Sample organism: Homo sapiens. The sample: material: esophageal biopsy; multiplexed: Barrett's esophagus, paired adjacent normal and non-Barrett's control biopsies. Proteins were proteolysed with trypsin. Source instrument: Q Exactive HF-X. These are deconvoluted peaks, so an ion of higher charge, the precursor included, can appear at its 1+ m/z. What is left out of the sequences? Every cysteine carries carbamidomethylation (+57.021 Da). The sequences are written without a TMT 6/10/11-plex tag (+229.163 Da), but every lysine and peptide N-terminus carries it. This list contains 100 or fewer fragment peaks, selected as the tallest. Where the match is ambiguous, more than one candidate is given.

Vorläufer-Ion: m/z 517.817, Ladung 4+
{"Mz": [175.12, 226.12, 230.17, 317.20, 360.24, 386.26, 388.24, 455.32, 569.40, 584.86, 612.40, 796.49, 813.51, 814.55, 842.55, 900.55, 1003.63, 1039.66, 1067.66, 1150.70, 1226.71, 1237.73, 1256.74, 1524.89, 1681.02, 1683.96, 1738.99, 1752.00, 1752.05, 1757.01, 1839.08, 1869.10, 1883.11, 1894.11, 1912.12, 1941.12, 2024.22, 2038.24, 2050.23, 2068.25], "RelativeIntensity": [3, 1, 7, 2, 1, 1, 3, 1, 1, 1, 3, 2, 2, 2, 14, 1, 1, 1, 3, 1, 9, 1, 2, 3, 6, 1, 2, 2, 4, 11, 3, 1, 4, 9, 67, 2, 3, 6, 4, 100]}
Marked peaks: y1 +R at 175.12, y5 at 813.51, y6 +S at 900.55, y9 +PQT at 1226.71, y11 +PK at 1681.02, y12 +A at 1752.05, b1 +S at 317.20, b2 +A at 388.24, b4 +PK at 842.55, b6 +PQ at 1067.66, b7^2 +T at 584.86, y3-NH3 at 612.40, y5-NH3 at 796.49, b7-H2O at 1150.70, b8-H2O at 1237.73, a2 at 360.24, a4 at 814.55, a6 at 1039.66, parent at 2068.25, cleaved tag at 230.17
Matches:
  SAPKPQTSPSPKR (confident)
Molecular formula: C83[13C]12H161N22[15N]3O25 | Explained intensity: 57% | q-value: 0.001 | Protein: Adenylyl cyclase-associated protein 1 (CAP1, Q01518) | Observed mass: 2067.239 Da | Stretches of unproven order: P3-K4, P5-Q6, P9-K12